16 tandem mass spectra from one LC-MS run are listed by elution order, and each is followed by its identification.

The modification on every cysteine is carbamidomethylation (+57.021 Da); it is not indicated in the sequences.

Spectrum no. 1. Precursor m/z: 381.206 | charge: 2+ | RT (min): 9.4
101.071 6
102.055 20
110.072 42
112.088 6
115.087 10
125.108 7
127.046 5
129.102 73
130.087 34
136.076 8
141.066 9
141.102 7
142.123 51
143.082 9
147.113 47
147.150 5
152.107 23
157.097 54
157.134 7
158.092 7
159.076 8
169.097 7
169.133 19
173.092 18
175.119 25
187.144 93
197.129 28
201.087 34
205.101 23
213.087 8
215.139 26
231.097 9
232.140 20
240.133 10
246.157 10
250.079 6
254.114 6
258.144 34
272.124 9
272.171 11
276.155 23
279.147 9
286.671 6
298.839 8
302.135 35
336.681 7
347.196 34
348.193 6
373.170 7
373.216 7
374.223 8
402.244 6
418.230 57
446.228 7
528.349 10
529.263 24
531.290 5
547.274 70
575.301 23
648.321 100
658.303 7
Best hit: LTEAAEK (confident, 99%)
What each peak is: 102.055 is immonium E, 115.087 is internal AA-CO, 129.102 is y(1)-H2O, 130.087 is y(1)-NH3, 143.082 is internal AA, 147.113 is y(1), 173.092 is internal EA-CO, 187.144 is a(2), 197.129 is b(2)-H2O, 201.087 is internal EA, 213.087 is internal TE-H2O, 215.139 is b(2), 231.097 is internal TE, 254.114 is internal EAA-H2O, 258.144 is y(2)-H2O, 272.124 is internal EAA, 276.155 is y(2), 302.135 is internal TEA, 347.196 is y(3), 373.170 is internal TEAA, 418.230 is y(4), 529.263 is y(5)-H2O, 547.274 is y(5), 648.321 is y(6)

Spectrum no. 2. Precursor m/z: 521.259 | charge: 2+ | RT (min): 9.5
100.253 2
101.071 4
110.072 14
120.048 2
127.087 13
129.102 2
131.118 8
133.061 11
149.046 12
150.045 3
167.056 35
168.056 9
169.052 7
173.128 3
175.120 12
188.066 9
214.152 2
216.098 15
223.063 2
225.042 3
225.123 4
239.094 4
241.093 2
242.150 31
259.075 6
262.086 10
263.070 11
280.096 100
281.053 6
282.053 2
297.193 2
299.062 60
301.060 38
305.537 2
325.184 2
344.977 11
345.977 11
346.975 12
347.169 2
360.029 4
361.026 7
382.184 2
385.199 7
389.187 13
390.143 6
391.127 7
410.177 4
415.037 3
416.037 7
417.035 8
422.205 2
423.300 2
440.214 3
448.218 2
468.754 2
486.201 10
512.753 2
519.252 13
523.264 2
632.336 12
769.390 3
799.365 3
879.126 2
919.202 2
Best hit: SGQHLATGDR (fairly confident, 90%)
What each peak is: 101.071 is immonium Q, 110.072 is immonium H, 175.120 is y(1), 347.169 is y(3), 382.184 is a(4), 385.199 is y(7) 2+, 410.177 is b(4), 448.218 is y(4), 512.753 is p-NH3 2+, 519.252 is y(5), 523.264 is b(5), 632.336 is y(6), 769.390 is y(7)

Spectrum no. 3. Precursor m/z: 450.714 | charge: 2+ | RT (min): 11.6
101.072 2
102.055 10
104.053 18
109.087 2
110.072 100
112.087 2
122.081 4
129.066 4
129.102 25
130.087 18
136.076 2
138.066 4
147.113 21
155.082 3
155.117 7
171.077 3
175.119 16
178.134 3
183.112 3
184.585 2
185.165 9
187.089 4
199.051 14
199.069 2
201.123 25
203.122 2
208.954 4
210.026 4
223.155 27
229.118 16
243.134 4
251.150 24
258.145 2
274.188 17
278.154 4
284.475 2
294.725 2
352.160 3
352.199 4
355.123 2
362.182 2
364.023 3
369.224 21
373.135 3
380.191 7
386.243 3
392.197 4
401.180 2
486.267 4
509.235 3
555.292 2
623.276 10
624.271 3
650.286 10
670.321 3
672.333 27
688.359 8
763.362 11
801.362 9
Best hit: HLEENMK (fairly confident, 90%)
What each peak is: 102.055 is immonium E, 104.053 is immonium M, 110.072 is immonium H, 129.102 is y(1)-H2O, 130.087 is y(1)-NH3, 147.113 is y(1), 223.155 is a(2), 243.134 is internal LE, 251.150 is b(2), 278.154 is y(2), 352.199 is a(3), 355.123 is internal EEN-H2O, 362.182 is b(3)-H2O, 373.135 is internal EEN, 380.191 is b(3), 392.197 is y(3), 509.235 is b(4), 623.276 is b(5), 650.286 is y(5), 763.362 is y(6)

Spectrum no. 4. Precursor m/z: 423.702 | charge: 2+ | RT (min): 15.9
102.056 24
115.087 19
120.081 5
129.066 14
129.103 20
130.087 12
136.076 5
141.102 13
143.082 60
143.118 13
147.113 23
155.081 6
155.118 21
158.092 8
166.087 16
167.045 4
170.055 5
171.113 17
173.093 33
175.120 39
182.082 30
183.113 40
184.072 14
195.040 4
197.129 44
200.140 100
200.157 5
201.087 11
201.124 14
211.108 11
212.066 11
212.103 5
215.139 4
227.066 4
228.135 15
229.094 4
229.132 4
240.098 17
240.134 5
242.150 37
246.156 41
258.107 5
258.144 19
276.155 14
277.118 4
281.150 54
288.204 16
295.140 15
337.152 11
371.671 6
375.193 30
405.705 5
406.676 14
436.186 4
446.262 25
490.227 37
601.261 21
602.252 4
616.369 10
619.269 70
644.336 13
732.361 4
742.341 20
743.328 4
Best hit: NLEDEAR (confident, 99%)
What each peak is: 102.056 is immonium E, 158.092 is y(1)-NH3, 175.120 is y(1), 200.140 is a(2), 211.108 is b(2)-NH3, 228.135 is b(2), 229.132 is y(2)-NH3, 246.156 is y(2), 490.227 is y(4), 601.261 is y(5)-H2O, 619.269 is y(5), 732.361 is y(6)

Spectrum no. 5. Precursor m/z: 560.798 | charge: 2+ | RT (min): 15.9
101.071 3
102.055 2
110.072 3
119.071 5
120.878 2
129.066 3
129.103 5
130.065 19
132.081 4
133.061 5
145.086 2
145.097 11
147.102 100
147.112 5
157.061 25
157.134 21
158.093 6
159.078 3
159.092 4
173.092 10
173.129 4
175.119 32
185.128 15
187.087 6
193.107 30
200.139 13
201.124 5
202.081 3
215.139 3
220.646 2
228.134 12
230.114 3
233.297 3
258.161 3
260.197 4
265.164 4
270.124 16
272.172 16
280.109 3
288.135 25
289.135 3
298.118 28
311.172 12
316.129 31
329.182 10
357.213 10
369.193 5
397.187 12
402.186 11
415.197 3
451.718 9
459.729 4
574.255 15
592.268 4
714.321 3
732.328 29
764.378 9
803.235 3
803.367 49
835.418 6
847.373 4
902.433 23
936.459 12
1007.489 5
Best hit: IATASSDNTIK (fairly confident, 90%)
What each peak is: 129.103 is y(1)-H2O, 147.112 is y(1), 157.134 is a(2), 185.128 is b(2), 260.197 is y(2), 357.213 is b(4), 459.729 is y(9)-H2O 2+, 764.378 is y(7), 835.418 is y(8), 936.459 is y(9), 1007.489 is y(10)

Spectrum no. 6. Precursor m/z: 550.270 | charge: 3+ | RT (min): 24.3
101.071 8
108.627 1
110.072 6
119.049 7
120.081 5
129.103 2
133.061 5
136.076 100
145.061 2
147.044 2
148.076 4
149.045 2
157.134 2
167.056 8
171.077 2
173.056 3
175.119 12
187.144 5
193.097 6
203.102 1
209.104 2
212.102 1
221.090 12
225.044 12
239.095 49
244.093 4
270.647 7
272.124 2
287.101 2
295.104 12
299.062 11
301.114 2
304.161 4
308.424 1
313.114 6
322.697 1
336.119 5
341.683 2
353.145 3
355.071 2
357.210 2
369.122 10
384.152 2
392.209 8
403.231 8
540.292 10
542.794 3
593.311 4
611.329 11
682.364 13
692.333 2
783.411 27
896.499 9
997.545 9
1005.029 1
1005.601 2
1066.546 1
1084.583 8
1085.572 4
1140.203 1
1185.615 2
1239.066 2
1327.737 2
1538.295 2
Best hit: YGDQTSTITAAHVER (confident, 99%)
What each peak is: 101.071 is immonium Q, 110.072 is immonium H, 136.076 is immonium Y, 145.061 is internal GD-CO, 173.056 is internal GD, 175.119 is y(1), 193.097 is a(2), 209.104 is internal AH, 221.090 is b(2), 244.093 is internal DQ, 270.647 is y(4) 2+, 301.114 is internal GDQ, 304.161 is y(2), 336.119 is b(3), 341.683 is y(6) 2+, 357.210 is internal ITAA, 392.209 is y(7) 2+, 403.231 is y(3), 540.292 is y(4), 542.794 is y(10) 2+, 593.311 is y(11) 2+, 611.329 is y(5), 682.364 is y(6), 783.411 is y(7), 896.499 is y(8), 997.545 is y(9), 1066.546 is y(10)-H2O, 1084.583 is y(10), 1185.615 is y(11)

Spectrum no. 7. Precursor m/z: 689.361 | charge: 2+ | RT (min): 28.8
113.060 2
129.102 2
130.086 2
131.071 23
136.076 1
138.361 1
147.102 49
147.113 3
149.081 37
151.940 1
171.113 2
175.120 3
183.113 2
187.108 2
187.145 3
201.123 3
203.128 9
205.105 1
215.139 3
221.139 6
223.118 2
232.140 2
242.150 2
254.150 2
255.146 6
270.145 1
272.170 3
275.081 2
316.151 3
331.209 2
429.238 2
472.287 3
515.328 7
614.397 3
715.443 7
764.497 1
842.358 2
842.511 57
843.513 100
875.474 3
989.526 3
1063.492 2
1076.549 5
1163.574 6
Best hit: LTSSNCTVAIVGR (fairly confident, 90%)
What each peak is: 175.120 is y(1), 187.145 is a(2), 215.139 is b(2), 232.140 is y(2), 331.209 is y(3), 429.238 is y(8)-H2O 2+, 515.328 is y(5), 614.397 is y(6), 715.443 is y(7), 875.474 is y(8), 989.526 is y(9), 1076.549 is y(10), 1163.574 is y(11)

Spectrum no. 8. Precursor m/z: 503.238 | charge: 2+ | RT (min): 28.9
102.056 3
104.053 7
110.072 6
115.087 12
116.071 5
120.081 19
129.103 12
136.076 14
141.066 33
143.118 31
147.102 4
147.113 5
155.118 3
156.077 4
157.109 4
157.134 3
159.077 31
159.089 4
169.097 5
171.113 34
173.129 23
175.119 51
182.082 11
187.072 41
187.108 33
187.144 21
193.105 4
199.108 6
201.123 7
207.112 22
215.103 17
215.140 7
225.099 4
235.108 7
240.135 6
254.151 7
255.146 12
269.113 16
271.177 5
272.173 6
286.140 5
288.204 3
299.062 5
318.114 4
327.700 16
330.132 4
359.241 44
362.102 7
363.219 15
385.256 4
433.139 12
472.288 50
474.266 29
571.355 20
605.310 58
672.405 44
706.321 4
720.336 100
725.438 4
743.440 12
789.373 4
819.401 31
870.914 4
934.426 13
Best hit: ADVDMDAIR (confident, 99%)
What each peak is: 104.053 is immonium M, 157.109 is y(1)-H2O, 159.077 is a(2), 175.119 is y(1), 187.072 is b(2), 187.108 is internal DV-CO, 215.103 is internal DV, 271.177 is y(2)-NH3, 286.140 is b(3), 288.204 is y(2), 318.114 is internal MDA, 330.132 is internal DVD, 359.241 is y(3), 362.102 is internal DMD, 433.139 is internal DMDA, 474.266 is y(4), 605.310 is y(5), 720.336 is y(6), 819.401 is y(7), 934.426 is y(8)

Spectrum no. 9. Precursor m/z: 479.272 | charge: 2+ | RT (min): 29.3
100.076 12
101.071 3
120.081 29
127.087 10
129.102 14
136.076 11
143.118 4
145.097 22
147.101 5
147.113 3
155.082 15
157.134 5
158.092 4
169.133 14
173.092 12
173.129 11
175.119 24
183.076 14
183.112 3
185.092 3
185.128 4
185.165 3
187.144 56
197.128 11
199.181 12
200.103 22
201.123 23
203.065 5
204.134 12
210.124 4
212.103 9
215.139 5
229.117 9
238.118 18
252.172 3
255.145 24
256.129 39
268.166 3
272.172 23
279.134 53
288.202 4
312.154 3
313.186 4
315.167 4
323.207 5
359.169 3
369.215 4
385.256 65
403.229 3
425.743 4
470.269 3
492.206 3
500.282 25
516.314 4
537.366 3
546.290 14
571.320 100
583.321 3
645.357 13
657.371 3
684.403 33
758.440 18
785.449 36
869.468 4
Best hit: ATTIADIPR (confident, 99%)
What each peak is: 145.097 is a(2), 155.082 is b(2)-H2O, 157.134 is internal IA-CO, 158.092 is y(1)-NH3, 173.092 is b(2), 175.119 is y(1), 185.128 is internal IA, 187.144 is internal TI-CO, 197.128 is internal TI-H2O, 201.123 is internal DI-CO, 215.139 is internal TI, 229.117 is internal DI, 255.145 is y(2)-NH3, 256.129 is b(3)-H2O, 272.172 is y(2), 369.215 is b(4)-H2O, 385.256 is y(3), 470.269 is p-H2O 2+, 500.282 is y(4), 571.320 is y(5), 684.403 is y(6), 785.449 is y(7), 869.468 is y(8)-NH3

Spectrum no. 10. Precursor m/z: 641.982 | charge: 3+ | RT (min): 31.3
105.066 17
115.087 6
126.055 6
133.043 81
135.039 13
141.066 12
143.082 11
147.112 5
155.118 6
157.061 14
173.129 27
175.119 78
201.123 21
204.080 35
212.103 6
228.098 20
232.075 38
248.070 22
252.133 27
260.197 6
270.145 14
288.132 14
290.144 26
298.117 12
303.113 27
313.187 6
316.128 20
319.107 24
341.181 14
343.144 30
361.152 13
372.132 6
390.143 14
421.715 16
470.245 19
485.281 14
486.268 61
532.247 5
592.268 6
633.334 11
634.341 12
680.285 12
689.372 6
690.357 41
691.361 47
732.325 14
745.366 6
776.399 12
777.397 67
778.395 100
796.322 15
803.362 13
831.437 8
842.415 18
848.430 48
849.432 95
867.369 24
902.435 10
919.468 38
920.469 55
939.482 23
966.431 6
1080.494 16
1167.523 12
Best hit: AADDAASAAAAVPPPSGEDLK (fairly confident, 90%)
What each peak is: 115.087 is a(2), 143.082 is b(2), 147.112 is y(1), 260.197 is y(2), 421.715 is y(8) 2+, 470.245 is y(9) 2+, 745.366 is y(7), 776.399 is y(17) 2+, 842.415 is y(8), 939.482 is y(9)

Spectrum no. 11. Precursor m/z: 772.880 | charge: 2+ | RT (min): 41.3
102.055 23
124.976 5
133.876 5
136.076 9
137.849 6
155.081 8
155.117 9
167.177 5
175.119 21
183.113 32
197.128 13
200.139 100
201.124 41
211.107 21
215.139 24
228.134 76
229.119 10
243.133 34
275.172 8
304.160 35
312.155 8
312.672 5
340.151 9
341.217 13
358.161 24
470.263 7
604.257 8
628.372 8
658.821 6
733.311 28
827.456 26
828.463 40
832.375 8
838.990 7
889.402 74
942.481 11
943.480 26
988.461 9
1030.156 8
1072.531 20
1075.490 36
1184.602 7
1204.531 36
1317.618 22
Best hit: NILESVGVEANDER (confident, 99%)
What each peak is: 102.055 is immonium E, 175.119 is y(1), 200.139 is a(2), 201.124 is internal VE-CO, 211.107 is b(2)-NH3, 215.139 is internal LE-CO, 228.134 is b(2), 229.119 is internal VE, 243.133 is internal LE, 304.160 is y(2), 341.217 is b(3), 470.263 is b(4), 604.257 is y(5), 733.311 is y(6), 832.375 is y(7), 889.402 is y(8), 988.461 is y(9), 1075.490 is y(10), 1204.531 is y(11), 1317.618 is y(12)

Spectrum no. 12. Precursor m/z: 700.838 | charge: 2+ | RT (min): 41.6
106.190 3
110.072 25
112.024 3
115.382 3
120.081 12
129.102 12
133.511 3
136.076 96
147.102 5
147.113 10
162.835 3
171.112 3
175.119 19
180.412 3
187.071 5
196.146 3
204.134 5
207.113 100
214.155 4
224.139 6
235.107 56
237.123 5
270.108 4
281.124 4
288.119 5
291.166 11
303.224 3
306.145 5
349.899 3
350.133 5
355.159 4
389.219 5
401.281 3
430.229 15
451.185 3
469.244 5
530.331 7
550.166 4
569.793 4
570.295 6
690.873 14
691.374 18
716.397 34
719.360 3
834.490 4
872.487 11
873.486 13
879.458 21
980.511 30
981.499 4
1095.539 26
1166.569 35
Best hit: AYADTYGEELLR (confident, 99%)
What each peak is: 136.076 is immonium Y, 175.119 is y(1), 187.071 is internal AD, 207.113 is a(2), 235.107 is b(2), 270.108 is internal ADT-H2O, 288.119 is internal ADT, 306.145 is b(3), 350.133 is internal YAD, 401.281 is y(3), 451.185 is internal YADT, 530.331 is y(4), 716.397 is y(6), 879.458 is y(7), 980.511 is y(8), 1095.539 is y(9), 1166.569 is y(10)

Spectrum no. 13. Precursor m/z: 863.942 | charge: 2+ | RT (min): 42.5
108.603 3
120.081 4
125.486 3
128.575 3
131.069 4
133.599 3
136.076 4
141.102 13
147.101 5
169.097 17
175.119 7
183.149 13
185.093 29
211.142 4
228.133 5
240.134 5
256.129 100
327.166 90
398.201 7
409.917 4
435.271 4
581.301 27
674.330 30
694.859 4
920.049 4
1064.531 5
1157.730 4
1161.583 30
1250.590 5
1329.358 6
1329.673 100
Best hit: (ac)-AAAAAPAPAESNVEFIR (confident, 99%)
What each peak is: 120.081 is immonium F, 141.102 is internal AP-CO, 169.097 is internal AP, 175.119 is y(1), 185.093 is b(2), 228.133 is a(3), 240.134 is internal AAP, 256.129 is b(3), 327.166 is b(4), 398.201 is b(5), 435.271 is y(3), 581.301 is y(10) 2+, 1064.531 is y(9), 1161.583 is y(10), 1329.673 is y(12)

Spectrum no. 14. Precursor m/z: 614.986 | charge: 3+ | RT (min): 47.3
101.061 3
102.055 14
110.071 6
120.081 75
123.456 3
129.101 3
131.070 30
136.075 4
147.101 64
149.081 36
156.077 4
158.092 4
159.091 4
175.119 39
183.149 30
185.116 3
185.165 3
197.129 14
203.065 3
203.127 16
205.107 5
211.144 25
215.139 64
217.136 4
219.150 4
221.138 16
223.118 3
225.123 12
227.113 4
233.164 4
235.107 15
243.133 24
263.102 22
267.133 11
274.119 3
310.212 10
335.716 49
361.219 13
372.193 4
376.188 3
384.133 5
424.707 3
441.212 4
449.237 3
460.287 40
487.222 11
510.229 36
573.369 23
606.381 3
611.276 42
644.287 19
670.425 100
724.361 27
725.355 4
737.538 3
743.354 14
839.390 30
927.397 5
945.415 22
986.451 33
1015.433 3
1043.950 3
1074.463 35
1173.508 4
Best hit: FLDHMVSDEVPLVVSR (confident, 98%)
What each peak is: 102.055 is immonium E, 110.071 is immonium H, 120.081 is immonium F, 158.092 is y(1)-NH3, 175.119 is y(1), 183.149 is internal PL-CO, 197.129 is internal VP, 203.065 is internal SD, 211.144 is internal PL, 233.164 is a(2), 310.212 is internal VPL, 335.716 is y(6) 2+, 361.219 is y(3), 376.188 is b(3), 384.133 is internal DHM, 460.287 is y(4), 573.369 is y(5), 644.287 is b(5), 670.425 is y(6), 743.354 is b(6), 927.397 is b(8)-H2O, 945.415 is b(8), 1074.463 is b(9)

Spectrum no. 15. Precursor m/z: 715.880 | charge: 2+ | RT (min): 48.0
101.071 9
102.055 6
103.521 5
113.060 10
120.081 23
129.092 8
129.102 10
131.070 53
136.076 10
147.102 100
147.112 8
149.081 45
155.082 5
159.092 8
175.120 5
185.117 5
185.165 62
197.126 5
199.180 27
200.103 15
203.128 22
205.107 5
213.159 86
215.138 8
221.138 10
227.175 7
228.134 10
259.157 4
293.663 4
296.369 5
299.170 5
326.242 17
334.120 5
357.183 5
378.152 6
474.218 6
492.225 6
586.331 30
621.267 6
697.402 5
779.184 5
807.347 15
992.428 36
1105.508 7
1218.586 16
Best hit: LVLINAWEESEK (confident, 99%)
What each peak is: 102.055 is immonium E, 129.102 is y(1)-H2O, 147.112 is y(1), 159.092 is immonium W, 185.165 is a(2), 213.159 is b(2), 299.170 is internal INA, 326.242 is b(3), 474.218 is y(4)-H2O, 492.225 is y(4), 621.267 is y(5), 807.347 is y(6), 992.428 is y(8), 1105.508 is y(9), 1218.586 is y(10)

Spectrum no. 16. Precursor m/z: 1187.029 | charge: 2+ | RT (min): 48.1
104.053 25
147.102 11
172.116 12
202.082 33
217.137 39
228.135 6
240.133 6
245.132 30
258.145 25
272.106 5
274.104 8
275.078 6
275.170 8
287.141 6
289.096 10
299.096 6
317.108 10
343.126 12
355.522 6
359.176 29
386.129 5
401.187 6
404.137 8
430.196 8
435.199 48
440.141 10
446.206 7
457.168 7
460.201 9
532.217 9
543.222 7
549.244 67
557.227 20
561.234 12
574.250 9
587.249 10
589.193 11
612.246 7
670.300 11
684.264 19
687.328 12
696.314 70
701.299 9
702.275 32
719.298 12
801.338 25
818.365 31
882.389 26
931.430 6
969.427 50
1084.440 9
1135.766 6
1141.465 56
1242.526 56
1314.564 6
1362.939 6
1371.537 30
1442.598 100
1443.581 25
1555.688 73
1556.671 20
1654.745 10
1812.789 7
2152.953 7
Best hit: MLNSDSAVIAETGDSWFNCQK (confident, 99%)
What each peak is: 104.053 is immonium M, 202.082 is internal NS, 217.137 is a(2), 228.135 is internal LN, 245.132 is b(2), 258.145 is y(2)-NH3, 274.104 is internal DSA, 275.078 is internal NC, 275.170 is y(2), 289.096 is internal CQ, 299.096 is internal NSD-H2O, 317.108 is internal NSD, 359.176 is b(3), 404.137 is internal NSDS, 435.199 is y(3), 446.206 is b(4), 532.217 is y(4)-NH3, 543.222 is b(5)-H2O, 549.244 is y(4), 561.234 is b(5), 696.314 is y(5), 701.299 is b(7)-H2O, 702.275 is b(7)-NH3, 719.298 is b(7), 801.338 is b(8)-NH3, 818.365 is b(8), 882.389 is y(6), 969.427 is y(7), 1084.440 is y(8), 1141.465 is y(9), 1242.526 is y(10), 1371.537 is y(11), 1442.598 is y(12), 1555.688 is y(13), 1654.745 is y(14), 1812.789 is y(16)

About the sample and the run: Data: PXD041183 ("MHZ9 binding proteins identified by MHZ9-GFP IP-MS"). The origin of the sample is Oryza sativa. Recorded for this sample: material: etiolated seedlings; treatment: ethylene; dose: 10 μL/L; time: 8 h ethylene, 2-day-old seedlings; extract: GFP-Trap immunoprecipitation. Proteins were digested with trypsin. The data come from Q Exactive.